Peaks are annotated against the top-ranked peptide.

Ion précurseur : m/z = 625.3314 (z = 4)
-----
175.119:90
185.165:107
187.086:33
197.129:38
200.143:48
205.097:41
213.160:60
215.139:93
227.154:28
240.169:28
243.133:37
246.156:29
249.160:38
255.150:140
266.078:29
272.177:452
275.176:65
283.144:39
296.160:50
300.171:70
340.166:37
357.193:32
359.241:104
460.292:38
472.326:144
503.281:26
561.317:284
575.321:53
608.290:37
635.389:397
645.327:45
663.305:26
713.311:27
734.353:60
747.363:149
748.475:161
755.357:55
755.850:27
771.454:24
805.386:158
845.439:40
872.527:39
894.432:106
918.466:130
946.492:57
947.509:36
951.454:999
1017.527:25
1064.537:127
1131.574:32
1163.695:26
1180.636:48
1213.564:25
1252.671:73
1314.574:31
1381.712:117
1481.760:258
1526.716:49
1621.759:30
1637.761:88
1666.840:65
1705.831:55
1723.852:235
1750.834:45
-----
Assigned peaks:
175.119: y1 +R
246.156: y2 +A
359.241: y3 +I
472.326: y4 +I
635.389: y5 +Y
748.475: y6 +L
213.160: b2 +VI
755.357: b14++
1637.761: b15 +Q
1750.834: b16 +I
185.165: a2
Suggested sequence: VIMVDHEGNKVDGDQILYIIAR (prob. 0.90)
Modifications: none; Share of listed intensity explained: 21%; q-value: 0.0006; Precursor neutral mass: 2497.296 Da; Order not shown by the fragments: V1-I2, M3-D14

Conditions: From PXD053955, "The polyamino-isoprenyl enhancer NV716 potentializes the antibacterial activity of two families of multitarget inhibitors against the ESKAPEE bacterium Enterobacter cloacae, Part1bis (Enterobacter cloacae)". Taxonomy: Enterobacter cloacae. Recorded for this sample: strain: ATCC 23355; material: cell lysate; extract: streptavidin enrichment of click-labelled proteins. Digestion was done with trypsin. The instrument used was Q Exactive Plus. The peak lists were processed by MaxQuant, which moves fragments of known charge to their 1+ m/z.